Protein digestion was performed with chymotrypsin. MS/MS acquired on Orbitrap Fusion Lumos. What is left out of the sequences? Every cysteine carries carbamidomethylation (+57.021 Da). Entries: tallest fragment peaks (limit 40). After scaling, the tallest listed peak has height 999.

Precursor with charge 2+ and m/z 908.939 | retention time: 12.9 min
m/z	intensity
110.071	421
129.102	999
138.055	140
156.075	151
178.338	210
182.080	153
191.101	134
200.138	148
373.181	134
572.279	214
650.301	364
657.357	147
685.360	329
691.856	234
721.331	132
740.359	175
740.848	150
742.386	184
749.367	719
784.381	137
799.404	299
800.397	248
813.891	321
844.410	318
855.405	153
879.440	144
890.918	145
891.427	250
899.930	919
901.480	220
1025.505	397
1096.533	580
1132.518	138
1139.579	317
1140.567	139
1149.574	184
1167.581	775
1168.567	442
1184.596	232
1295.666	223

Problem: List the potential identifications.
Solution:
1. ESRAQLGGPEAAKSDETA	almost certain

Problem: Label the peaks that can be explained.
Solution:
mz,ion
191.101,y2
650.301,y6
721.331,y7
1132.518,y12
844.410,y17++
373.181,b3
572.279,b5
685.360,b6
742.386,b7
799.404,b8
1025.505,b10
1096.533,b11
1167.581,b12
1295.666,b13
691.856,b14++
749.367,b15++
813.891,b16++
879.440,b9-NH3
1149.574,b12-H2O
740.359,b15-H2O++
740.848,b15-NH3++
855.405,b17-H2O++
1139.579,a12
899.930,precursor-H2O++
200.138,int(AK)

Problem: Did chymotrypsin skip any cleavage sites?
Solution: 1, namely after L6.